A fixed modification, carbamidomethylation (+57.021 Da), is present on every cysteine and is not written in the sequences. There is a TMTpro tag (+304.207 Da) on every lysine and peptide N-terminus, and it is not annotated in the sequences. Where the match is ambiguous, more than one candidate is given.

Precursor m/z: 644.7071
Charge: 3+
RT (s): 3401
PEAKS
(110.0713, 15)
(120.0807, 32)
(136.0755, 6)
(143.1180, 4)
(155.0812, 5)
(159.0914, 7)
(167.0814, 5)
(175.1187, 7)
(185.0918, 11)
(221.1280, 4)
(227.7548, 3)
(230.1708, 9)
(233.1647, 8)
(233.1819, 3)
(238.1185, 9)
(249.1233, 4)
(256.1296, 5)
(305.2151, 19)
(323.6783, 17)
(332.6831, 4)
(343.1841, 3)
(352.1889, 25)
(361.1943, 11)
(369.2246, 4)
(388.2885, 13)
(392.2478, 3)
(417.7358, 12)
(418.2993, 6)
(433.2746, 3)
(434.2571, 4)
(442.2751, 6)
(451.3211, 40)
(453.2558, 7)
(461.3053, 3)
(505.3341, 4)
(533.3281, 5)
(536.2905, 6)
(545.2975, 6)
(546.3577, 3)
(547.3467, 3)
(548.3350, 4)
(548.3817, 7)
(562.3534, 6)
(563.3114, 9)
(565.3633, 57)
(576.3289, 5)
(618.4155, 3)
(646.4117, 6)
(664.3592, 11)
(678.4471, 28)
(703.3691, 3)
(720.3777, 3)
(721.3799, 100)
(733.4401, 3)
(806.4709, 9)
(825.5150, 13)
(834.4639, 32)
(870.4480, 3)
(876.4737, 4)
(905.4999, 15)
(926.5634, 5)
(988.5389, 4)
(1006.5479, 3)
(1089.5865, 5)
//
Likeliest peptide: SGNTGIATTFINK
How sure: very strong
Elemental formula: C73[13C]14H144N18[15N]4O26; Error: +1.1 ppm; Bond coverage: 11 of 12; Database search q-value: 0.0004; Protein match: Probable ATP-dependent RNA helicase DDX41 (DDX41, Q9UJV9); Residues: 526-538; Measured neutral mass: 1931.099 Da; Residues whose order the peaks leave open: G2-N3
Annotation:
120.0807 → Imm-F
221.1280 → internal TF-CO
249.1233 → internal TF
305.2151 → cleaved tag
392.2478 → b1+
451.3211 → y1+
545.2975 → b3-H2O+
548.3350 → y2-NH3+
563.3114 → b3+
565.3633 → y2+
664.3592 → b4+
678.4471 → y3+
703.3691 → b5-H2O+
721.3799 → b5+
806.4709 → a6+
825.5150 → y4+
834.4639 → b6+
905.4999 → b7+
926.5634 → y5+
988.5389 → b8-H2O+
1006.5479 → b8+
1089.5865 → b9-H2O+

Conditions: The sample was obtained from Homo sapiens. Sample details: material: cells. Proteolysis was carried out with trypsin. Precursors were fragmented using HCD.